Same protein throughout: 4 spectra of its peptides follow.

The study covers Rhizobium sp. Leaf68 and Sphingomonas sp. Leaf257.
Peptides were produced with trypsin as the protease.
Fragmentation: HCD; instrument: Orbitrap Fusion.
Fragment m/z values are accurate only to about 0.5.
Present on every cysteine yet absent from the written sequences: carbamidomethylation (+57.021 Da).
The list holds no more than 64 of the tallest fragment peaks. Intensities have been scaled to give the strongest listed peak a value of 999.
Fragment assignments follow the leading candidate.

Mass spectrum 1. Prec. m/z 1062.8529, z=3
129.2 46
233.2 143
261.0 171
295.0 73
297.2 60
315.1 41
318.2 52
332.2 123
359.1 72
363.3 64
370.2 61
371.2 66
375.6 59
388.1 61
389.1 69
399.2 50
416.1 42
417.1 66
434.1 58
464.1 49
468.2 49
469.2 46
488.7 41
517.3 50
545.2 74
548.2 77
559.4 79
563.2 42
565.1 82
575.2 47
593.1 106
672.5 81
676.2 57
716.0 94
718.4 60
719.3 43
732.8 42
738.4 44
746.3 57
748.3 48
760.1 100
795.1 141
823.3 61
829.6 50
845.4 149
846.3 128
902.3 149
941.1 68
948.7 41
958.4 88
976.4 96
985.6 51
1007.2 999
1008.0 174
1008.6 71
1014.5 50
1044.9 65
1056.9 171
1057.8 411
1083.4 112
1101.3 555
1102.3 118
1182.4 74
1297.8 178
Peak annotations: 359.1 (y3 +PSR), 718.4 (y6 +FLV), 417.1 (y7++ +D), 559.4 (y10++ +GAR), 672.5 (y12++ +PE), 716.0 (y13++ +S), 795.1 (y15++ +AS), 845.4 (y16++ +T), 902.3 (y17++ +L), 1007.2 (y19++ +PI), 1057.8 (y20++ +T), 1101.3 (y21++ +S), 1297.8 (y24++ +TEY), 976.4 (y28+++), 261.0 (b2 +ME), 332.2 (b3 +A), 389.1 (b4 +G), 593.1 (b6 +GF), 823.3 (b8 +TE), 575.2 (b6-H2O), 676.2 (b7-H2O), 233.2 (a2), 565.1 (a6), 958.4 (y18++ or a9), 1056.9 (parent-H2O+++)
Sequence: MEAGGFTEYSTPILTASSPEGARDFLVPSR
Certainty: 99%

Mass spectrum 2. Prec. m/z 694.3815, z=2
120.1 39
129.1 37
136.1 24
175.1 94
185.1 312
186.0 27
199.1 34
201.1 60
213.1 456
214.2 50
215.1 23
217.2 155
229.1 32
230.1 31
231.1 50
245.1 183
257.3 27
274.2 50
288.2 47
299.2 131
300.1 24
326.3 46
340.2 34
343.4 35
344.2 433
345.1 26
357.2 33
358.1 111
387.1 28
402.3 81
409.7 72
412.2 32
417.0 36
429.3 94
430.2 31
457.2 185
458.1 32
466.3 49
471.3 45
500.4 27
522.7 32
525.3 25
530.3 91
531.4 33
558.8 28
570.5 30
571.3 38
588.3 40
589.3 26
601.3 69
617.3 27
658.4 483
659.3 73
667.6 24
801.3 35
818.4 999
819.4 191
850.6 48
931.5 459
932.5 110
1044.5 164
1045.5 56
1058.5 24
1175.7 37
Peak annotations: 175.1 (y1 +R), 288.2 (y2 +L), 402.3 (y3 +N), 530.3 (y4 +Q), 601.3 (y5 +A), 658.4 (y6 +G), 818.4 (y7 +C), 409.7 (y7++), 931.5 (y8 +I), 466.3 (y8++), 1044.5 (y9 +L), 1175.7 (y10 +M), 588.3 (y10++), 213.1 (b2 +IV), 344.2 (b3 +M), 457.2 (b4 +L), 570.5 (b5 +I), 801.3 (y7-NH3), 326.3 (b3-H2O), 185.1 (a2), 429.3 (a4), 458.1 (b4 isotope), 531.4 (y4 isotope), 659.3 (y6 isotope), 819.4 (y7 isotope), 932.5 (y8 isotope), 1045.5 (y9 isotope)
Sequence: IVMLICGAQNLR
Certainty: 99%

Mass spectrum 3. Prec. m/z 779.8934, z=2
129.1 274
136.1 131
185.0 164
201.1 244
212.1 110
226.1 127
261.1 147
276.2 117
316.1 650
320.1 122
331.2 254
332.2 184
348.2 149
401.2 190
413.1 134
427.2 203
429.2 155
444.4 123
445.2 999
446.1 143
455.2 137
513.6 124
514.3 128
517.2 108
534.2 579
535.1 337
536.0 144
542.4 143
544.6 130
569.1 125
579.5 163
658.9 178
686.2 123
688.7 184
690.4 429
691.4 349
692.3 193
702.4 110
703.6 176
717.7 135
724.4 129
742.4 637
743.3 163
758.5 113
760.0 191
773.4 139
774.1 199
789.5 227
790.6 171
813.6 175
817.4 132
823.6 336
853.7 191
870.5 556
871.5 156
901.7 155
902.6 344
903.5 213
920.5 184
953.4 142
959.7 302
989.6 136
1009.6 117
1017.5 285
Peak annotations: 261.1 (y2 +NK), 348.2 (y3 +S), 445.2 (y4 +P), 742.4 (y7 +PSL), 870.5 (y9 +GA), 1017.5 (y10 +M[Oxidation]), 201.1 (b2 +AE), 316.1 (b3 +D), 429.2 (b4 +L), 817.4 (b8), 129.1 (y1-H2O), 331.2 (y3-NH3), 724.4 (y7-H2O), 401.2 (a4), 514.3 (a5), 446.1 (y4 isotope), 743.3 (y7 isotope), 871.5 (y9 isotope)
Sequence: AEDLLM[Oxidation]GAPSLPSNK
Certainty: 99%

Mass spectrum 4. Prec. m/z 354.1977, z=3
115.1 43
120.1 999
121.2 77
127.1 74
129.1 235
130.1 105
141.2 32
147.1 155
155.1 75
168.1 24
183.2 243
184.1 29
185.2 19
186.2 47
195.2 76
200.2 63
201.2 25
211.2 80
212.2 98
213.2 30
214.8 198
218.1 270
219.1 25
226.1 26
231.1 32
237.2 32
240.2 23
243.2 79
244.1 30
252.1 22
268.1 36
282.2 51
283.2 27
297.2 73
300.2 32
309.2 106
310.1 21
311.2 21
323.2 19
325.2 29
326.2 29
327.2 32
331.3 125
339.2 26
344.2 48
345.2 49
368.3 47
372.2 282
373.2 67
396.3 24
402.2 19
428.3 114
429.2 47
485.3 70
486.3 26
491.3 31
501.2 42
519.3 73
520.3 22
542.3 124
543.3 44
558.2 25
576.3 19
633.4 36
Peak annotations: 147.1 (y1 +K), 218.1 (y2 +A), 331.3 (y3 +I), 428.3 (y4 +P), 214.8 (y4++), 485.3 (y5 +G), 542.3 (y6 +G), 345.2 (y7++ +F), 186.2 (b2 +KG), 372.2 (b4 +GE), 519.3 (b5 +F), 576.3 (b6 +G), 633.4 (b7 +G), 129.1 (y1-H2O), 200.2 (y2-H2O), 168.1 (b2-H2O), 226.1 (b3-NH3), 120.1 (imm. F), 373.2 (b4 isotope), 486.3 (y5 isotope), 520.3 (b5 isotope), 543.3 (y6 isotope)
Sequence: KGGEFGGPIAK
Certainty: 99%

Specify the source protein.
Aspartate--tRNA(Asp/Asn) ligase (aspS, A0ABU5LL13, Sphingomonas sanguinis).

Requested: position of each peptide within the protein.
MEAGGFTEYSTPILTASSPEGARDFLVPSR (156-185), KGGEFGGPIAK (363-373), IVMLICGAQNLR (542-553), AEDLLMGAPSLPSNK (564-578).

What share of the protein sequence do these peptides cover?
They account for 68 of the protein's 604 residues (11%).